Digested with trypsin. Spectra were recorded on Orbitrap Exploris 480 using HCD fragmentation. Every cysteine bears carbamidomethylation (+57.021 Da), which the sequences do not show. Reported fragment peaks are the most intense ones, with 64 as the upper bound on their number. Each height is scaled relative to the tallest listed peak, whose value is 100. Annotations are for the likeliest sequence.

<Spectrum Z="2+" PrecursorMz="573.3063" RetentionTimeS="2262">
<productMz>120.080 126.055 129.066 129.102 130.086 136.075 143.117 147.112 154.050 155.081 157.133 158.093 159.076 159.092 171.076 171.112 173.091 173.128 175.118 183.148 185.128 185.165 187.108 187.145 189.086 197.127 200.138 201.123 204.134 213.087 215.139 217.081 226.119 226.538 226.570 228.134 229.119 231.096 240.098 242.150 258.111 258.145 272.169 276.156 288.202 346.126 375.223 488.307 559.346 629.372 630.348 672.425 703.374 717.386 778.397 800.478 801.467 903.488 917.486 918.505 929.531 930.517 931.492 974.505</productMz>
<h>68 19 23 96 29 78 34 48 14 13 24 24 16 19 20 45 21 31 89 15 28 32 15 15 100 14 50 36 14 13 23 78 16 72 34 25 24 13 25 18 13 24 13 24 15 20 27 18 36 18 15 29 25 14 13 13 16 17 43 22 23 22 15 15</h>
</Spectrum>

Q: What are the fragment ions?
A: 147.112 [y1+] | 276.156 [y2+] | 375.223 [y3+] | 488.307 [y4+] | 559.346 [y5+] | 672.425 [y6+] | 800.478 [y7+] | 929.531 [y8+] | 217.081 [b2+] | 346.126 [b3+] | 129.102 [y1-H2O+] | 130.086 [y1-NH3+] | 258.145 [y2-H2O+] | 189.086 [a2+]

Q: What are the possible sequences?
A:
- SEEQLALVEK: firm

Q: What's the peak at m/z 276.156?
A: m/z 276.156 is labelled y2+, which refers to the last 2 residues (EK), charge 1+.

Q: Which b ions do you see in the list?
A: b2 and b3.

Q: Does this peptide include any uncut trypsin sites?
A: There are none.